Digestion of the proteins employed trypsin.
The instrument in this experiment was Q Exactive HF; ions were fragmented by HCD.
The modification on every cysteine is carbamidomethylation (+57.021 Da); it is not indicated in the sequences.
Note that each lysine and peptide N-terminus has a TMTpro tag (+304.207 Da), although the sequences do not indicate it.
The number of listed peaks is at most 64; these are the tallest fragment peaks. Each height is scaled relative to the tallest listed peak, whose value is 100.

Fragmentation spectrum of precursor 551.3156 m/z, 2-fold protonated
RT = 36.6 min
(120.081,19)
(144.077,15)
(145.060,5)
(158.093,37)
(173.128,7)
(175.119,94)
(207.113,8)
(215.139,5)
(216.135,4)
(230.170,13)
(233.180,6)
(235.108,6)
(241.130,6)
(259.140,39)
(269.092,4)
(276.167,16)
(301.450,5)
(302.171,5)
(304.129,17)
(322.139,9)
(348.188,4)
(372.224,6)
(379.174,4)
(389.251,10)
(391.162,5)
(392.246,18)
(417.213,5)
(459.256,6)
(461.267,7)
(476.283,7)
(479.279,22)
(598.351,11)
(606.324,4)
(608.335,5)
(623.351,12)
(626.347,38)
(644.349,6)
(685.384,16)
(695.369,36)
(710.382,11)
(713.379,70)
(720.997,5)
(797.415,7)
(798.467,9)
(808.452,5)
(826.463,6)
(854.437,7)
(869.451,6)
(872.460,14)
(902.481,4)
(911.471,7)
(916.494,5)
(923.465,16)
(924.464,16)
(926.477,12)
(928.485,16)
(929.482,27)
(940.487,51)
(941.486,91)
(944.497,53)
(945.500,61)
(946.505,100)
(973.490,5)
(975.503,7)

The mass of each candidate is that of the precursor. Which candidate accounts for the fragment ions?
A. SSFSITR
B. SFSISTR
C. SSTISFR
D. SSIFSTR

SSFSITR, candidate A. Match counts for b and y ions: 11 for A, 7 for B, 5 for C and 7 for D.

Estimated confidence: 0.99
Fragment annotation: 175.119 is y1 | 713.379 is b4 | 259.140 is y2-NH3 | 626.347 is b3 | 158.093 is y1-NH3 | 695.369 is b4-H2O | 479.279 is b2 | 120.081 is F immonium | 392.246 is b1 | 304.129 is int(SFS-H2O) | 276.167 is y2 | 685.384 is a4 | 623.351 is y5 | 598.351 is a3 | 710.382 is y6 | 389.251 is y3 | 798.467 is a5 | 322.139 is int(SFS) | 207.113 is int(SF-CO) | 461.267 is b2-H2O | 476.283 is y4 | 826.463 is b5 | 235.108 is int(SF) | 459.256 is y4-NH3 | 372.224 is y3-NH3 | 808.452 is b5-H2O | 215.139 is int(IT) | 608.335 is b3-H2O | 302.171 is int(SIT) | 606.324 is y5-NH3